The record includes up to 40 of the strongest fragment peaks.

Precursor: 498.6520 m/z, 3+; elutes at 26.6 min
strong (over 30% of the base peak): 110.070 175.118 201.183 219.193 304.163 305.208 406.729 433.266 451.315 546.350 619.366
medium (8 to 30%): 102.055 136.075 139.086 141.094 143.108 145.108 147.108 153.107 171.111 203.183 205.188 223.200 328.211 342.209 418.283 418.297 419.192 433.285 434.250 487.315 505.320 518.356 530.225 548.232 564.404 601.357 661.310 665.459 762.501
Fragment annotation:
619.37,b3
451.32,y1
418.30,b1
762.50,y4
487.32,b2-H2O
564.40,y2
601.36,b3-H2O
665.46,y3
505.32,b2
Peptide candidates:
#1 [+304.2054]-ISNIPTIK[+304.2054] [0.99]
Formula: C54[13C]14H120N16[15N]2O18 | Monoisotopic mass: 1492.9438 Da | Precursor error: -6.5 ppm | Observed mass: 1492.934 Da | Order not fixed by the main ion series: none

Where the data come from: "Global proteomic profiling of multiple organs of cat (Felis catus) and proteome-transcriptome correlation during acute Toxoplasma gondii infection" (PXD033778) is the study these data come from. Material from Felis catus was analysed. Proteins were digested with trypsin. Acquisition instrument: TripleTOF 5600.